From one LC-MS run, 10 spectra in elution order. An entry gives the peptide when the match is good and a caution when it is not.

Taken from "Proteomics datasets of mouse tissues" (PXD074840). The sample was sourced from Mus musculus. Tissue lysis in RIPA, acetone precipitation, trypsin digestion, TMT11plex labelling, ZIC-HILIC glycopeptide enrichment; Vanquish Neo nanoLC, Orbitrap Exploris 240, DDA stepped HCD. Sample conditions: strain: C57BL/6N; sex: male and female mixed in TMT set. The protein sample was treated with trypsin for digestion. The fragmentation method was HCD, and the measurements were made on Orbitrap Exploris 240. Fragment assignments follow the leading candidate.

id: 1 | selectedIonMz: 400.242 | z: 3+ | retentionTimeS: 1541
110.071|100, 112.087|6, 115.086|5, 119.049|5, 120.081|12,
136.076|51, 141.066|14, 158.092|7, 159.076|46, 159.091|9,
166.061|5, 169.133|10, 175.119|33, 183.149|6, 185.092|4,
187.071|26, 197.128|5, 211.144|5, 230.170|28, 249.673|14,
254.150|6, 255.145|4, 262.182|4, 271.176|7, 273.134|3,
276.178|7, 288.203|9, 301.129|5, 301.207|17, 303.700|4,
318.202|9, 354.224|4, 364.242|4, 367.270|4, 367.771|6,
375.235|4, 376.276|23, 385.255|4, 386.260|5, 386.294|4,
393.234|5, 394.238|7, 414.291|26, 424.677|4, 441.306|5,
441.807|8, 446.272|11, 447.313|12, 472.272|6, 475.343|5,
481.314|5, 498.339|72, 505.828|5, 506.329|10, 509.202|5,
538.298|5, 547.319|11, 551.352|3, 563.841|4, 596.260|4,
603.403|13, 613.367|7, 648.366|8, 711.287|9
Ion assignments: [(110.071, "H immonium"), (112.087, "R-NH3 immonium"), (158.092, "y(1)-NH3"), (175.119, "y(1)"), (230.170, "intact tag"), (271.176, "y(2)-NH3"), (276.178, "b(3)^2"), (288.203, "y(2)"), (301.207, "b(1)"), (375.235, "y(3)"), (386.294, "a(2)"), (394.238, "p-H2O^3"), (414.291, "b(2)"), (446.272, "y(4)"), (547.319, "y(5)"), (551.352, "b(3)"), (648.366, "y(6)")]
Proposed sequence: (tmt)-ALHTTASLR
Confidence in the match: 0.99
Intensity explained: 37% | Backbone bonds with an ion: 8 of 8 | Measured neutral mass: 1197.704 Da

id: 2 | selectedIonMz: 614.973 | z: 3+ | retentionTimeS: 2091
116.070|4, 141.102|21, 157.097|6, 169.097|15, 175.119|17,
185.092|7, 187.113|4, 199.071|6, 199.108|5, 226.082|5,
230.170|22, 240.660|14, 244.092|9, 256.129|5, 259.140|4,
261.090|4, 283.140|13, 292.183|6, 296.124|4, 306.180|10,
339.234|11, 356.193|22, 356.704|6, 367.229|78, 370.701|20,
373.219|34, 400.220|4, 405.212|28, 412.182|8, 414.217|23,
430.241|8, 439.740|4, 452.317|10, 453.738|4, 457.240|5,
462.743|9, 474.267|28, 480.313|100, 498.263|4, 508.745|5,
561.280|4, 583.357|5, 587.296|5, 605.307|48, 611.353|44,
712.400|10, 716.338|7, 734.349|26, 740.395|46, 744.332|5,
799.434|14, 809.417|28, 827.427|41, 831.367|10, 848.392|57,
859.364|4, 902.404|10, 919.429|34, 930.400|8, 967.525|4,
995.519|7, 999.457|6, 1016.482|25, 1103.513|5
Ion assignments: [(141.102, "int PA-CO"), (157.097, "int SP-CO"), (169.097, "int PA"), (175.119, "y(1)"), (185.092, "int SP"), (187.113, "y(3)^2"), (199.108, "int TP"), (226.082, "int NE-H2O"), (230.170, "intact tag"), (240.660, "b(2)^2"), (244.092, "int NE"), (256.129, "int SPA"), (259.140, "y(2)-NH3"), (261.090, "int ME"), (283.140, "int PAN"), (306.180, "b(3)^2"), (339.234, "a(1)"), (356.193, "y(3)-NH3"), (367.229, "b(1)"), (370.701, "b(4)^2"), (373.219, "y(3)"), (405.212, "b(5)-H2O^2"), (412.182, "int PANE"), (414.217, "b(5)^2"), (452.317, "a(2)"), (453.738, "b(6)-H2O^2"), (457.240, "y(4)-NH3"), (462.743, "b(6)^2"), (474.267, "y(4)"), (480.313, "b(2)"), (498.263, "b(7)^2"), (508.745, "y(9)^2"), (583.357, "a(3)"), (587.296, "y(5)-H2O"), (605.307, "y(5)"), (611.353, "b(3)"), (712.400, "a(4)"), (716.338, "y(6)-H2O"), (734.349, "y(6)"), (740.395, "b(4)"), (799.434, "a(5)"), (809.417, "b(5)-H2O"), (827.427, "b(5)"), (831.367, "y(7)-NH3"), (848.392, "y(7)"), (902.404, "y(8)-NH3"), (919.429, "y(8)"), (967.525, "a(7)"), (995.519, "b(7)"), (999.457, "y(9)-NH3"), (1016.482, "y(9)"), (1103.513, "y(10)")]
Proposed sequence: (tmt)-HLMESPANEMTPTR
Confidence in the match: 0.99
Intensity explained: 94% | Backbone bonds with an ion: 12 of 13 | Measured neutral mass: 1841.897 Da

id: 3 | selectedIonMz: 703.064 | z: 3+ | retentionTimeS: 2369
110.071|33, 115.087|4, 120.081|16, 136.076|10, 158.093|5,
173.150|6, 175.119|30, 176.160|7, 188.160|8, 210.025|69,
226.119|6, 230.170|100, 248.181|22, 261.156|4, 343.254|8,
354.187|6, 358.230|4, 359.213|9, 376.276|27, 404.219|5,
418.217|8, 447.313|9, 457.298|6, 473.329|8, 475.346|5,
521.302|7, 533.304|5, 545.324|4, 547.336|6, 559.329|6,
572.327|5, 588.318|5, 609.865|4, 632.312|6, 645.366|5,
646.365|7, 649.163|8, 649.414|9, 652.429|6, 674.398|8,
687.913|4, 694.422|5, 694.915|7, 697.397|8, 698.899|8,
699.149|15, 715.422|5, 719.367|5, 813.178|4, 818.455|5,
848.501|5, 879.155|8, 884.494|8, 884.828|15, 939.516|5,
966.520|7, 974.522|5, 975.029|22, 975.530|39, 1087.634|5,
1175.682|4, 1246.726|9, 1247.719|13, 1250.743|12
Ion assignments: [(158.093, "y(1)-NH3"), (175.119, "y(1)"), (230.170, "intact tag"), (559.329, "b(3)"), (694.915, "b(9)^2"), (697.397, "p-NH3^3"), (719.367, "y(7)")]
Proposed sequence: (tmt)-SLEQSGSLK(tmt)GSLSAER
Confidence in the match: 0.60
Measured neutral mass: 2106.170 Da

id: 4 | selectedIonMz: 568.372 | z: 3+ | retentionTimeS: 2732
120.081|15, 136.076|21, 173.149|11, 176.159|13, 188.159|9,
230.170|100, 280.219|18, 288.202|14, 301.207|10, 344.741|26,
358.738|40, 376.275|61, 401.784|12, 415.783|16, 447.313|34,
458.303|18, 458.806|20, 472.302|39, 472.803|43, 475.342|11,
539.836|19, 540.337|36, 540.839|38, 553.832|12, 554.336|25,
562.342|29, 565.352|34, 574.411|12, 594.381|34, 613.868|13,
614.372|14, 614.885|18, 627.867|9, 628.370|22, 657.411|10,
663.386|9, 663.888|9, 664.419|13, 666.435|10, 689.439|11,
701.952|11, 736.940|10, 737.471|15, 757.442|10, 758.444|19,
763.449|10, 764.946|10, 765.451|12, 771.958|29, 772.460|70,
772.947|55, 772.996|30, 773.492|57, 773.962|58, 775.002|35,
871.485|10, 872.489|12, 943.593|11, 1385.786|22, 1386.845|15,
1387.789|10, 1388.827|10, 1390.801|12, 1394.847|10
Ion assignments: [(230.170, "intact tag"), (301.207, "b(1)"), (376.275, "y(1)"), (475.342, "y(2)"), (565.352, "b(7)^2"), (574.411, "y(3)"), (614.885, "b(8)^2"), (657.411, "b(5)"), (664.419, "b(9)^2"), (666.435, "y(8)^2"), (689.439, "y(4)"), (701.952, "y(9)^2")]
Proposed sequence: (tmt)-AATALK(tmt)DVVK(tmt)
Confidence in the match: 0.90
Intensity explained: 21% | Backbone bonds with an ion: 7 of 9 | Measured neutral mass: 1702.094 Da

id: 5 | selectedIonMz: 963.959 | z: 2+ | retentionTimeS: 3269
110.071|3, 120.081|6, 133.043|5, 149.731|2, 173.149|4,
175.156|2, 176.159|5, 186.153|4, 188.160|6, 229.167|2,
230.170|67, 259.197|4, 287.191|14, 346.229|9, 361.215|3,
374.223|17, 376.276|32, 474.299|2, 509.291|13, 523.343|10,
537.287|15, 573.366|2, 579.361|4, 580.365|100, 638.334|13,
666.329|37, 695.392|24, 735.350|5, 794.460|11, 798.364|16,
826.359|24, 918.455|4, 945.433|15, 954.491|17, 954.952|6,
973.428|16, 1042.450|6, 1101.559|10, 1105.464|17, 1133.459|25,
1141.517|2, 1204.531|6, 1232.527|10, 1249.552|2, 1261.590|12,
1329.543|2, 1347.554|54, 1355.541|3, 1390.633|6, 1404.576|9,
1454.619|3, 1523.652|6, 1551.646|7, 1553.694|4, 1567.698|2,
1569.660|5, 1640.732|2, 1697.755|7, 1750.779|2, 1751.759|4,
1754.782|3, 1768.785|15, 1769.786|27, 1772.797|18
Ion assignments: [(120.081, "F immonium"), (133.043, "C(cam) immonium"), (230.170, "intact tag"), (259.197, "a(1)"), (287.191, "b(1)"), (346.229, "a(2)"), (374.223, "b(2)"), (376.276, "y(1)"), (509.291, "a(3)"), (523.343, "y(2)"), (537.287, "b(3)"), (580.365, "y(3)"), (638.334, "a(4)"), (666.329, "b(4)"), (695.392, "y(4)"), (794.460, "y(5)"), (798.364, "a(5)"), (826.359, "b(5)"), (945.433, "a(6)"), (954.491, "y(6)"), (954.952, "p-H2O^2"), (973.428, "b(6)"), (1101.559, "y(7)"), (1105.464, "a(7)"), (1133.459, "b(7)"), (1204.531, "a(8)"), (1232.527, "b(8)"), (1261.590, "y(8)"), (1329.543, "b(9)-H2O"), (1347.554, "b(9)"), (1390.633, "y(9)"), (1404.576, "b(10)"), (1523.652, "a(11)"), (1551.646, "b(11)"), (1553.694, "y(10)"), (1640.732, "y(11)")]
Proposed sequence: (tmt)-GSYEC(cam)FC(cam)VDGFK(tmt)
Confidence in the match: 0.99
Intensity explained: 81% | Backbone bonds with an ion: 11 of 11 | Measured neutral mass: 1925.903 Da

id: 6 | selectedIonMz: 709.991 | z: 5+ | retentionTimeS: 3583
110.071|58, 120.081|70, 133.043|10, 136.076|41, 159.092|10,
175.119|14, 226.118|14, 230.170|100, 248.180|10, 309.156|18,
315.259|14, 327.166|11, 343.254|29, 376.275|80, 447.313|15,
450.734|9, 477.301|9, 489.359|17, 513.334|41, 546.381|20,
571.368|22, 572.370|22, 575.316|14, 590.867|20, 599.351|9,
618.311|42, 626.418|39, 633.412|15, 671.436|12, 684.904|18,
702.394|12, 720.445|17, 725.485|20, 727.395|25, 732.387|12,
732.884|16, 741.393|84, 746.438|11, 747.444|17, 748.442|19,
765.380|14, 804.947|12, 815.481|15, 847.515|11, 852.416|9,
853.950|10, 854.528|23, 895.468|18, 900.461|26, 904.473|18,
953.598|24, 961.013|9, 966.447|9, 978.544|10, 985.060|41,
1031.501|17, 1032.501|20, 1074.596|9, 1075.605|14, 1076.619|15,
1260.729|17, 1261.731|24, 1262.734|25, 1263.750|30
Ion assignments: [(110.071, "H immonium"), (120.081, "F immonium"), (133.043, "C(cam) immonium"), (226.118, "int PQ"), (230.170, "intact tag"), (309.156, "int PQT-H2O"), (315.259, "a(1)"), (327.166, "int PQT"), (343.254, "b(1)"), (376.275, "y(1)"), (477.301, "y(6)^2"), (513.334, "y(2)"), (590.867, "y(9)^2"), (618.311, "b(3)"), (626.418, "y(3)"), (684.904, "y(11)^2"), (725.485, "y(4)"), (732.387, "b(9)-H2O^2"), (732.884, "b(9)-NH3^2"), (741.393, "b(9)^2"), (765.380, "b(4)"), (804.947, "y(13)-NH3^2"), (852.416, "b(5)"), (853.950, "b(11)^2"), (854.528, "y(5)"), (895.468, "b(12)-H2O^2"), (904.473, "b(12)^2"), (953.598, "y(6)"), (961.013, "b(13)^2"), (966.447, "b(6)"), (1263.750, "y(10)-H2O")]
Proposed sequence: (tmt)-IC(cam)DFSNASK(tmt)PQTIQESTGGIVEVLHK(tmt)
Confidence in the match: 0.99
Intensity explained: 60% | Backbone bonds with an ion: 17 of 25 | Measured neutral mass: 3544.919 Da

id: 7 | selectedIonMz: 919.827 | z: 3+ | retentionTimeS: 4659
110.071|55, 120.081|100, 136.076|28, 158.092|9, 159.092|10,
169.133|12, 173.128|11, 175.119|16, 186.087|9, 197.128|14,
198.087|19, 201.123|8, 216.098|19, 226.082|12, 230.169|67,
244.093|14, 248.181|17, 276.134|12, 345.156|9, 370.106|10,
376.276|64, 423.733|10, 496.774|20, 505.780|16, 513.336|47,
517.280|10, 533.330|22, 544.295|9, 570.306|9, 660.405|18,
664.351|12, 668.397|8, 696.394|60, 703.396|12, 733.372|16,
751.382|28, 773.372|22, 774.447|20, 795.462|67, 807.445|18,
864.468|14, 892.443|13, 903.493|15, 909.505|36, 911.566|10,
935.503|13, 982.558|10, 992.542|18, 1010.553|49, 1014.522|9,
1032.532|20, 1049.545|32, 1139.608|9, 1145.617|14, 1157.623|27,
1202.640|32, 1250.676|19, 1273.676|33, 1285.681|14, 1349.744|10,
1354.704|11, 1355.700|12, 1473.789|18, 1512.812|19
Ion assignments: [(110.071, "H immonium"), (120.081, "F immonium"), (136.076, "Y immonium"), (158.092, "y(1)-NH3"), (159.092, "W immonium"), (175.119, "y(1)"), (230.169, "intact tag"), (517.280, "b(3)"), (664.351, "b(4)"), (733.372, "b(5)-H2O"), (751.382, "b(5)"), (864.468, "b(6)"), (935.503, "b(7)"), (1049.545, "b(8)"), (1250.676, "y(12)"), (1349.744, "y(13)"), (1512.812, "y(14)")]
Proposed sequence: (tmt)-DATFSIANPVYVGNAAWAHILAAR
Confidence in the match: 0.90
Intensity explained: 33% | Backbone bonds with an ion: 10 of 23 | Measured neutral mass: 2756.459 Da

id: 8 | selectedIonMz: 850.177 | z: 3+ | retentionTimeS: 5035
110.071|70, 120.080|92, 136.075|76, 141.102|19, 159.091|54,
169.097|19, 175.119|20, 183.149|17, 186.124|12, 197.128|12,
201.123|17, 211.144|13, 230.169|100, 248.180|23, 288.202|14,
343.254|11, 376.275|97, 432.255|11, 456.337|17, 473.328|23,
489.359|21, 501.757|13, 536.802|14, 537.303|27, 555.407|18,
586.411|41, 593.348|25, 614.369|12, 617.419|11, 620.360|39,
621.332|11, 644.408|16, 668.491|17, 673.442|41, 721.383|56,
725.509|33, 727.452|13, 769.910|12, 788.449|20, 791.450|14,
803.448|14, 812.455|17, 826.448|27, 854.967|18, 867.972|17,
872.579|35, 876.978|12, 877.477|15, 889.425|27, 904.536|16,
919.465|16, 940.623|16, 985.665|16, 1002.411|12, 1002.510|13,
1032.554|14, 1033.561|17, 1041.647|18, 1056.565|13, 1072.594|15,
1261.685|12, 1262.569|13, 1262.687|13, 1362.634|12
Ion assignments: [(120.080, "F immonium"), (136.075, "Y immonium"), (230.169, "intact tag"), (343.254, "b(1)"), (376.275, "y(1)"), (456.337, "b(2)"), (489.359, "y(2)"), (555.407, "b(3)"), (586.411, "y(3)"), (620.360, "y(10)-NH3^2"), (668.491, "b(4)"), (673.442, "y(4)"), (725.509, "b(5)"), (872.579, "b(6)"), (985.665, "b(7)"), (1041.647, "y(8)")]
Proposed sequence: (tmt)-LIVIGFISGYQSPTGLSPIK(tmt)
Confidence in the match: 0.99
Intensity explained: 43% | Backbone bonds with an ion: 12 of 19 | Measured neutral mass: 2547.509 Da

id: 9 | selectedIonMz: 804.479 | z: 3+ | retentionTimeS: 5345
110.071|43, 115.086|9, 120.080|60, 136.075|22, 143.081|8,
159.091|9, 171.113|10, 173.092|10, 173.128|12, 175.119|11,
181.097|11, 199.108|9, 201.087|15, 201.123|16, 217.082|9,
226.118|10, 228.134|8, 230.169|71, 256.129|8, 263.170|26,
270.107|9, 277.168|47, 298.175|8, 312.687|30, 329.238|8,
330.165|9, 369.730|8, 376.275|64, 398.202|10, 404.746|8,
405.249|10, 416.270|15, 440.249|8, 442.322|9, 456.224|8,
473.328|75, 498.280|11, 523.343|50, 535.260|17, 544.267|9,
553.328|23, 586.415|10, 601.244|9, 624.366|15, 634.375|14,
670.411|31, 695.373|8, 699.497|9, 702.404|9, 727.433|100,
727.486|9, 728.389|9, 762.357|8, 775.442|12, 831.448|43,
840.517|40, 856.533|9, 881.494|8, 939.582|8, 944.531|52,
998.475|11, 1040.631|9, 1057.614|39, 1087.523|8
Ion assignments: [(230.169, "intact tag"), (330.165, "int TDL"), (376.275, "y(1)"), (440.249, "int PTLQ"), (442.322, "b(2)"), (473.328, "y(2)"), (586.415, "y(3)"), (699.497, "y(4)"), (702.404, "b(4)"), (831.448, "b(5)"), (944.531, "b(6)"), (1057.614, "b(7)")]
Proposed sequence: (tmt)-LVMEELLPTLQTDLLPK(tmt)
Confidence in the match: 0.98
Intensity explained: 31% | Backbone bonds with an ion: 9 of 16 | Measured neutral mass: 2410.415 Da

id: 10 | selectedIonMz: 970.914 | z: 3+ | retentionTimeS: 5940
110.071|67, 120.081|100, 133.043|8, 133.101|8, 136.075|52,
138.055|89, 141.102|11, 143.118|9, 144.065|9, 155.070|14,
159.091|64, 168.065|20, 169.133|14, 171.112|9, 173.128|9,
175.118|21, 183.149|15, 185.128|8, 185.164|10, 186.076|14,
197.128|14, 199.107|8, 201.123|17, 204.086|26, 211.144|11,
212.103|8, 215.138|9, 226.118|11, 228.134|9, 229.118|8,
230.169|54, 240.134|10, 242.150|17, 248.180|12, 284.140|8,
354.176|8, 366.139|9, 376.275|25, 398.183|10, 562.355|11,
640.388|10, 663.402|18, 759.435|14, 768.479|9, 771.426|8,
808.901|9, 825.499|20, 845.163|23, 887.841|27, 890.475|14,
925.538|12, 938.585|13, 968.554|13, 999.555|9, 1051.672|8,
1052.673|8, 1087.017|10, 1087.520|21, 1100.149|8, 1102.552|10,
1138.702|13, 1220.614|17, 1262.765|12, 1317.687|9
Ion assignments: [(136.075, "Y immonium"), (159.091, "W immonium"), (230.169, "intact tag"), (242.150, "int GIA"), (376.275, "y(1)"), (398.183, "int PWN"), (562.355, "y(2)"), (663.402, "y(3)"), (768.479, "b(6)"), (825.499, "b(7)"), (938.585, "b(8)"), (1051.672, "b(9)"), (1052.673, "b(9)+i"), (1138.702, "b(10)"), (1262.765, "y(8)")]
Proposed sequence: (tmt)-TPVGIAGLISPWNLPLYLLTWK(tmt)
Confidence in the match: 0.90
Intensity explained: 29% | Backbone bonds with an ion: 9 of 21 | Measured neutral mass: 2909.720 Da